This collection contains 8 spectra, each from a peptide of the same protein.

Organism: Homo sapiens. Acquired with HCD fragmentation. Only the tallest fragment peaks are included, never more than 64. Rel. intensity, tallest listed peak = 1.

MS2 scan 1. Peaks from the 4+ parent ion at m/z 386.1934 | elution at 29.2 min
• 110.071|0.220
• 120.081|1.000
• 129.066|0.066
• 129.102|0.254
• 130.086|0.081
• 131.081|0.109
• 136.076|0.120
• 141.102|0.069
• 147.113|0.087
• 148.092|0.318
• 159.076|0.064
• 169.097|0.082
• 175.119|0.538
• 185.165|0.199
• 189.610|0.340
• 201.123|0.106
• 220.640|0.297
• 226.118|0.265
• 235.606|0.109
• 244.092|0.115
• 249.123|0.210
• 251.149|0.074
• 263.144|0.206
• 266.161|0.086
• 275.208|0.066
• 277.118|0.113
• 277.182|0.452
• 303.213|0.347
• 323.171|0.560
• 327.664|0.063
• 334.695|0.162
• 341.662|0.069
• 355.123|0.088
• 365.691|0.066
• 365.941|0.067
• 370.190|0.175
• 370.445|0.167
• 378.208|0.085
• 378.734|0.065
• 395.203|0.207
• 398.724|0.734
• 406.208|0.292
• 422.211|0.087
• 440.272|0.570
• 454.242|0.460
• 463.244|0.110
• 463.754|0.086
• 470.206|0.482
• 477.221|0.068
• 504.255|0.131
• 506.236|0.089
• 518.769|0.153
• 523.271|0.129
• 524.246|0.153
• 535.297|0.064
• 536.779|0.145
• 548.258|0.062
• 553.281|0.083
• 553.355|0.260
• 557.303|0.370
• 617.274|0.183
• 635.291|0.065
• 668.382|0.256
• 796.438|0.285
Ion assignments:
* 175.119 = y1
* 303.213 = y2
* 440.272 = y3
* 220.640 = y3^2
* 553.355 = y4
* 277.182 = y4^2
* 668.382 = y5
* 334.695 = y5^2
* 796.438 = y7
* 398.724 = y7^2
* 463.244 = y8^2
* 536.779 = y9^2
* 169.097 = b2
* 226.118 = b3
* 323.171 = b4
* 470.206 = b5
* 617.274 = b6
* 454.242 = y8-H2O^2
* 406.208 = b5-CH4SO
* 141.102 = a2
* 370.190 = precursor-CH4SO^4
* 129.066 = int AG
* 244.092 = int GAD
* 249.123 = int FE-CO
* 251.149 = int IH
* 266.161 = int HK
* 277.118 = int FE
* 110.071 = H immonium
* 120.081 = F immonium
* 370.445 = precursor-CH4SO^4 13C
ID: PAGPM[+15.9949]FEGADIHKR
Assignment confidence: secure
Alternatives: n/a

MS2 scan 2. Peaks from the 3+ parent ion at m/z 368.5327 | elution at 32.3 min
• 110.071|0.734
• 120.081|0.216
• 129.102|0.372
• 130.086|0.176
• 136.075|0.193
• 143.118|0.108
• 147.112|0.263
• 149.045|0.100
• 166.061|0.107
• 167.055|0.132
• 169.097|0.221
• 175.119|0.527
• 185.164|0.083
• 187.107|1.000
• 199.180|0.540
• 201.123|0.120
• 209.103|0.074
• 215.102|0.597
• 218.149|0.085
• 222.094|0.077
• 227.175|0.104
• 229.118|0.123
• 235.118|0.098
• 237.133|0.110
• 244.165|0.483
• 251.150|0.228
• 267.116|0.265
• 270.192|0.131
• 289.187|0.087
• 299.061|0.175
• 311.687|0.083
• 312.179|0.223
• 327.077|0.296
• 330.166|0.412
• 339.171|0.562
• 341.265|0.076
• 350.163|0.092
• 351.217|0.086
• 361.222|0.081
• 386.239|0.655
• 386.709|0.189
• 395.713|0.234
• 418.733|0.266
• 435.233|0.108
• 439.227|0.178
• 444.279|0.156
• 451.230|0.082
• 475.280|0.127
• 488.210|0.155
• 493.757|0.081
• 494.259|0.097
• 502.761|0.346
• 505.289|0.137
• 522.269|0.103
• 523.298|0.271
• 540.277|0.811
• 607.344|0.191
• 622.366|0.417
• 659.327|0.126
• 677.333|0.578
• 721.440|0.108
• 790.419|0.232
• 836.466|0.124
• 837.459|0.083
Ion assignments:
* 175.119 = y1
* 439.227 = y3
* 540.277 = y4
* 677.333 = y5
* 339.171 = y5^2
* 790.419 = y6
* 395.713 = y6^2
* 502.761 = y8^2
* 215.102 = b2
* 522.269 = y4-H2O
* 659.327 = y5-H2O
* 330.166 = y5-H2O^2
* 386.709 = y6-H2O^2
* 493.757 = y8-H2O^2
* 187.107 = a2
* 251.150 = int LH
* 110.071 = H immonium
* 136.075 = Y immonium
* 494.259 = y8-H2O^2 13C
ID: VDVLHTYTR
Assignment confidence: secure
Alternatives: n/a

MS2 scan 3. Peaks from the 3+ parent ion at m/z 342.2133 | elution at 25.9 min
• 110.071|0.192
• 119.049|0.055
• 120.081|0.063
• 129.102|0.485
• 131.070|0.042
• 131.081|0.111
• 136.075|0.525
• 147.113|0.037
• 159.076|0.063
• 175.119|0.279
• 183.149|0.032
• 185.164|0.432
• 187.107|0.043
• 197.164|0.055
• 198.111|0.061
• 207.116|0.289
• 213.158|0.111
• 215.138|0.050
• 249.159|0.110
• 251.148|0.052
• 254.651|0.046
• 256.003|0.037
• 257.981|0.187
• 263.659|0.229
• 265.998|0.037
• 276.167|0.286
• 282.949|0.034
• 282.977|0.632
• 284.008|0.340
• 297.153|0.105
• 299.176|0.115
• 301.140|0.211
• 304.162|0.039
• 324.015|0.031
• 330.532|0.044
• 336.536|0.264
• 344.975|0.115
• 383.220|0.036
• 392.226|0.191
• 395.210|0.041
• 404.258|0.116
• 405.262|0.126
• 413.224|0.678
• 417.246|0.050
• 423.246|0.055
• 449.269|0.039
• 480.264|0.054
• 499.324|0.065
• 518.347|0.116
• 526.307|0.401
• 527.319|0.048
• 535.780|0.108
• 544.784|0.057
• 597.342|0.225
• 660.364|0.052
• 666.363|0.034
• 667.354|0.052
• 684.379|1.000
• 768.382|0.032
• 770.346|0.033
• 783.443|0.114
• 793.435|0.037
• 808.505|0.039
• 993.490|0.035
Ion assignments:
* 175.119 = y1
* 276.167 = y2
* 413.224 = y3
* 207.116 = y3^2
* 526.307 = y4
* 263.659 = y4^2
* 597.342 = y5
* 299.176 = y5^2
* 684.379 = y6
* 783.443 = y7
* 392.226 = y7^2
* 499.324 = b5
* 395.210 = y3-H2O
* 198.111 = y3-H2O^2
* 254.651 = y4-H2O^2
* 666.363 = y6-H2O
* 667.354 = y6-NH3
* 383.220 = y7-H2O^2
* 417.246 = b8-NH3^2
* 336.536 = precursor-NH3^3
* 131.081 = int SA-CO
* 159.076 = int SA
* 185.164 = int LV-CO
* 187.107 = int VS
* 213.158 = int LV
* 251.148 = int LH
* 110.071 = H immonium
ID: KLVSALHTR
Assignment confidence: secure
Alternatives: n/a

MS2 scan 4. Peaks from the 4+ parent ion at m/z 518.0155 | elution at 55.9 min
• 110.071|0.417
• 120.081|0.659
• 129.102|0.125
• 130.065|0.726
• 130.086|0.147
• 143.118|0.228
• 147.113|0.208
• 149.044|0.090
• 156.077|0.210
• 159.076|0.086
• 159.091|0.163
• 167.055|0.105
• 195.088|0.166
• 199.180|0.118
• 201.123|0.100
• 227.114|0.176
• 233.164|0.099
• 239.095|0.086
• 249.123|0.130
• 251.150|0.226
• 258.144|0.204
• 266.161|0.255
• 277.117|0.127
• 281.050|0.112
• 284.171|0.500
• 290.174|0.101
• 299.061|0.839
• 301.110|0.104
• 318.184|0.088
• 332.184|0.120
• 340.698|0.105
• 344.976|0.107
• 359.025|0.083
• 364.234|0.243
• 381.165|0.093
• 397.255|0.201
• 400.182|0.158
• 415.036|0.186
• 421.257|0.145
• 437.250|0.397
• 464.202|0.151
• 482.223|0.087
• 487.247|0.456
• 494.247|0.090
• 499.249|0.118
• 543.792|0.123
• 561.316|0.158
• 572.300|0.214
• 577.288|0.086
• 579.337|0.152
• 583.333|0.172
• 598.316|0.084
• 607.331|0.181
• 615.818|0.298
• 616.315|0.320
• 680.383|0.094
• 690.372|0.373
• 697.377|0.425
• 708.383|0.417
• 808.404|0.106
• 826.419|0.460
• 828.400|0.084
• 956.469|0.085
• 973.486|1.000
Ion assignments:
* 147.113 = y1
* 284.171 = y2
* 397.255 = y3
* 583.333 = y4
* 697.377 = y5
* 826.419 = y6
* 973.486 = y7
* 487.247 = y7^2
* 543.792 = y8^2
* 572.300 = y9^2
* 615.818 = y10^2
* 364.234 = b3
* 421.257 = b4
* 607.331 = b5
* 708.383 = b6
* 129.102 = y1-H2O
* 130.086 = y1-NH3
* 266.161 = y2-H2O
* 808.404 = y6-H2O
* 956.469 = y7-NH3
* 690.372 = b6-H2O
* 199.180 = a2
* 579.337 = a5
* 680.383 = a6
* 195.088 = int HG
* 249.123 = int FE-CO
* 251.150 = int IH
* 258.144 = int SGI
* 277.117 = int FE
* 381.165 = int HGW
* 494.247 = int IHGW
* 110.071 = H immonium
* 120.081 = F immonium
* 159.091 = W immonium
* 616.315 = y10^2 13C
ID: IIHGWTMSGIFENWLHK
Assignment confidence: secure
Alternatives: n/a
Likely interfering peptide: DANVVVVDWLPLAH/3 at m/z 516.61, with y1 156.077, y2 227.114, b4 400.182, y4 437.250, b5 499.249, b6 598.316

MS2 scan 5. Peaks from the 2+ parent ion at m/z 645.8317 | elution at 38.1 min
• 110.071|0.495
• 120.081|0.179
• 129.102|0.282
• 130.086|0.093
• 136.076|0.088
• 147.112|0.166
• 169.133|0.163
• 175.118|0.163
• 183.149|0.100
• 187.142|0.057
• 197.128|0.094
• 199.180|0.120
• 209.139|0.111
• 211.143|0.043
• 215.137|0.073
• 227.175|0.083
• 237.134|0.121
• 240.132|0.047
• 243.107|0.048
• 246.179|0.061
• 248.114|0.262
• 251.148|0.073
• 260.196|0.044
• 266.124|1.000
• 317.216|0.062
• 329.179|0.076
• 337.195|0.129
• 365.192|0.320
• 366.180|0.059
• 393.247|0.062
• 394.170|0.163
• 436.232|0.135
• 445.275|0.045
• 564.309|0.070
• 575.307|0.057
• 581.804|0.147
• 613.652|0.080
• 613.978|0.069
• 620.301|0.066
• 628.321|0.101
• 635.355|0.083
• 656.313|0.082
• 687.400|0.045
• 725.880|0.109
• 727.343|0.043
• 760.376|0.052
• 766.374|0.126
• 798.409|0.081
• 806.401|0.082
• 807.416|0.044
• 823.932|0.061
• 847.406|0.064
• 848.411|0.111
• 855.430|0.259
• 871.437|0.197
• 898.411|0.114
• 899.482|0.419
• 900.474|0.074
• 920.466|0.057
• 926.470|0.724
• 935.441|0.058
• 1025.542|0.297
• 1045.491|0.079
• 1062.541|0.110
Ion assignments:
* 147.112 = y1
* 246.179 = y2
* 393.247 = y3
* 564.309 = y5
* 635.355 = y6
* 798.409 = y7
* 855.430 = y8
* 926.470 = y9
* 1025.542 = y10
* 581.804 = y11^2
* 266.124 = b3
* 365.192 = b4
* 436.232 = b5
* 656.313 = b7
* 727.343 = b8
* 898.411 = b10
* 1045.491 = b11
* 129.102 = y1-H2O
* 130.086 = y1-NH3
* 248.114 = b3-H2O
* 766.374 = b9-H2O
* 337.195 = a4
* 628.321 = a7
* 209.139 = int HV-CO
* 237.134 = int HV
* 243.107 = int AGN
* 110.071 = H immonium
* 120.081 = F immonium
* 136.076 = Y immonium
ID: GAHVAGYAGNFVK
Assignment confidence: secure
Alternatives: n/a

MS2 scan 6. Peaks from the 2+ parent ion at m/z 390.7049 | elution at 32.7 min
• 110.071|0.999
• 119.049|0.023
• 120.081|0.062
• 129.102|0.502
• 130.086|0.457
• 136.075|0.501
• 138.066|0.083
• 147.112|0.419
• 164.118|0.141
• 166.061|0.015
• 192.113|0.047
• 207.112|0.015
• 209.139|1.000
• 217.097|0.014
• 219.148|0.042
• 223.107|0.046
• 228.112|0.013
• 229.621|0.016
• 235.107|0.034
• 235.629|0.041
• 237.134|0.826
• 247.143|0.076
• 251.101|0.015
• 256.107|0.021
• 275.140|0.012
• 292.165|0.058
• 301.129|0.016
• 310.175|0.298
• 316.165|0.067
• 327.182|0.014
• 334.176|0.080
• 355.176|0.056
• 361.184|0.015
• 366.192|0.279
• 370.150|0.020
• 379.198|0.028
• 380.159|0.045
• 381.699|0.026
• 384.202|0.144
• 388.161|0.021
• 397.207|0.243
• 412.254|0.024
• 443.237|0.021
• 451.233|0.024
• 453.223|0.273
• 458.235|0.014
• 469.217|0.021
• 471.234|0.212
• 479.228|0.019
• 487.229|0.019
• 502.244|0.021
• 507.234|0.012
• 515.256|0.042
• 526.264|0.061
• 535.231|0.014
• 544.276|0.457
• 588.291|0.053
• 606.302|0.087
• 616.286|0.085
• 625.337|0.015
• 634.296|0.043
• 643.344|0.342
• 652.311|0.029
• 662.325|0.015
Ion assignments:
* 147.112 = y1
* 310.175 = y2
* 397.207 = y3
* 544.276 = y4
* 643.344 = y5
* 237.134 = b2
* 384.202 = b3
* 471.234 = b4
* 634.296 = b5
* 129.102 = y1-H2O
* 130.086 = y1-NH3
* 292.165 = y2-H2O
* 379.198 = y3-H2O
* 526.264 = y4-H2O
* 625.337 = y5-H2O
* 366.192 = b3-H2O
* 453.223 = b4-H2O
* 616.286 = b5-H2O
* 209.139 = a2
* 443.237 = a4
* 606.302 = a5
* 381.699 = precursor-H2O^2
* 207.112 = int FS-CO
* 217.097 = int FS-H2O
* 219.148 = int VF-CO
* 223.107 = int SY-CO
* 235.107 = int FS
* 247.143 = int VF
* 251.101 = int SY
* 316.165 = int VFS-H2O
* 334.176 = int VFS
* 110.071 = H immonium
* 120.081 = F immonium
* 136.075 = Y immonium
ID: HVFSYK
Assignment confidence: secure
Alternatives: n/a

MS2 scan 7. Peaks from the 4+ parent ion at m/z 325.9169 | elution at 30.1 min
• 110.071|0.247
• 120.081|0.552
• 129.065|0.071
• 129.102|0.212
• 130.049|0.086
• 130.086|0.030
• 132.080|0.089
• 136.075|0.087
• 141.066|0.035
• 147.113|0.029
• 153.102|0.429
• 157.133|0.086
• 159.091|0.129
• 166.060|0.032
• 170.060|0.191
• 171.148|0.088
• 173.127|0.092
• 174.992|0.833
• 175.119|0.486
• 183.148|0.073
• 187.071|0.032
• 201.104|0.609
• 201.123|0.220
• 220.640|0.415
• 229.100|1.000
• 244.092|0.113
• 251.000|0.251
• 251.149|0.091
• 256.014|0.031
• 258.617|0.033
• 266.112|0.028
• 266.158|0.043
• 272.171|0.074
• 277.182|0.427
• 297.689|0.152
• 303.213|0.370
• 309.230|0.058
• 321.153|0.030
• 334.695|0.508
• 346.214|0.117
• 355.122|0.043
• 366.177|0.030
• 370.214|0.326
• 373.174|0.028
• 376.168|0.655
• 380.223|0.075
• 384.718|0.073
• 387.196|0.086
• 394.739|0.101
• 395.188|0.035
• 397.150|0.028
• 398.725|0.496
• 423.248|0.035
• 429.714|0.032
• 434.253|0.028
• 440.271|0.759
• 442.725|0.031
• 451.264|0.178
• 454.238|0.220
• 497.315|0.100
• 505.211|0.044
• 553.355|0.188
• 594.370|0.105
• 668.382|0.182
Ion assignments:
* 175.119 = y1
* 303.213 = y2
* 440.271 = y3
* 220.640 = y3^2
* 553.355 = y4
* 277.182 = y4^2
* 668.382 = y5
* 334.695 = y5^2
* 370.214 = y6^2
* 398.725 = y7^2
* 229.100 = b2
* 376.168 = b3
* 505.211 = b4
* 423.248 = y3-NH3
* 454.238 = y8-H2O^2
* 201.104 = a2
* 129.065 = int GA
* 187.071 = int EG
* 244.092 = int GAD
* 251.149 = int IH
* 266.158 = int HK
* 366.177 = int DIH
* 110.071 = H immonium
* 120.081 = F immonium
ID: PMFEGADIHKR
Assignment confidence: secure
Alternatives: n/a

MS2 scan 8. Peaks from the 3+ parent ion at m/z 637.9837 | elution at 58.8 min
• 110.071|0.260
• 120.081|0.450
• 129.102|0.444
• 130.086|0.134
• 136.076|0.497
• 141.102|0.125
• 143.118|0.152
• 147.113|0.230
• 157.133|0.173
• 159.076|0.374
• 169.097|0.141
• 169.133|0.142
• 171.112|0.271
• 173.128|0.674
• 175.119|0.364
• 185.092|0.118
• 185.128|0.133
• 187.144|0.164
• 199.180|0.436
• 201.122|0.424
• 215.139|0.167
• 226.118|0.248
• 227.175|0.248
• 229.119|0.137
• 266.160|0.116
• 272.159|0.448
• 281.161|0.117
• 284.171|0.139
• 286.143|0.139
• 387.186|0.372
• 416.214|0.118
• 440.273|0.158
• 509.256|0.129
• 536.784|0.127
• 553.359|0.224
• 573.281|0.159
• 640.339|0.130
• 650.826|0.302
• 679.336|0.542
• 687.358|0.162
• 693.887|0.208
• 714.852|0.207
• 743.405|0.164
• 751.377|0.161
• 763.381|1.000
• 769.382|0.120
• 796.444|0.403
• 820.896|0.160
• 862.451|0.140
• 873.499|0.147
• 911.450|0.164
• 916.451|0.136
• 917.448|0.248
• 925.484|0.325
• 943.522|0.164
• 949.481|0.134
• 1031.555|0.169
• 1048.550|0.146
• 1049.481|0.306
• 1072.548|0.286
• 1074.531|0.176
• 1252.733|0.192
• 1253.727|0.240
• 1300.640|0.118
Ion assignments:
* 175.119 = y1
* 440.273 = y3
* 553.359 = y4
* 796.444 = y7
* 925.484 = y8
* 1072.548 = y9
* 536.784 = y9^2
* 1300.640 = y11
* 650.826 = y11^2
* 679.336 = y12^2
* 714.852 = y13^2
* 763.381 = y14^2
* 820.896 = y15^2
* 159.076 = b2
* 272.159 = b3
* 387.186 = b4
* 226.118 = int PAG
* 110.071 = H immonium
* 120.081 = F immonium
ID: TGLDPAGPMFEGADIHKR
Assignment confidence: secure
Alternatives: n/a

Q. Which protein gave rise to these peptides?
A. Endothelial lipase (LIPG, Q9Y5X9).

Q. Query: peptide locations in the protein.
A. IIHGWTMSGIFENWLHK (88-104), KLVSALHTR (104-112), GAHVAGYAGNFVK (171-183), TGLDPAGPMFEGADIHKR (190-207), PAGPMFEGADIHKR (194-207), PMFEGADIHKR (197-207), VDVLHTYTR (216-224), HVFSYK (354-359).

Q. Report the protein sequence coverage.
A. 71 of its 500 residues (14%).